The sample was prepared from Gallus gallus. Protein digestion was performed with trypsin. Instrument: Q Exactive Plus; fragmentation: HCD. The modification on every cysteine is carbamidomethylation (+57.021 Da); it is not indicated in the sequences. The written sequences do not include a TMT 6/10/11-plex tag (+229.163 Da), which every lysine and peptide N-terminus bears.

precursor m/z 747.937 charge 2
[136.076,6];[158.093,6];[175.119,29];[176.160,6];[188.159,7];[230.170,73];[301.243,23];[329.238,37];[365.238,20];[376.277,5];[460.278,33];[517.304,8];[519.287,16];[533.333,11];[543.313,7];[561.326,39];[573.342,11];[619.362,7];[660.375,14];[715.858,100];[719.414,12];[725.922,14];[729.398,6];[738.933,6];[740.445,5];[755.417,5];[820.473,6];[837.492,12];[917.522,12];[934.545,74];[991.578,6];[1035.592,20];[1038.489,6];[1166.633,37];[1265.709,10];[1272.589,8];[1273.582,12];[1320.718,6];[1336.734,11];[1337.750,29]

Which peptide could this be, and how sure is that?
VMTPPPQGAVIR - 0.99

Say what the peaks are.
  158.093 y1-NH3
  175.119 y1
  230.170 tag ion
  301.243 a1
  329.238 b1
  460.278 b2
  533.333 a3
  543.313 b3-H2O
  561.326 b3
  738.933 parent-H2O++
  740.445 y7
  820.473 y8-NH3
  837.492 y8
  917.522 y9-NH3
  934.545 y9
  1035.592 y10
  1166.633 y11

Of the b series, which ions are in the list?
b1, b2 and b3.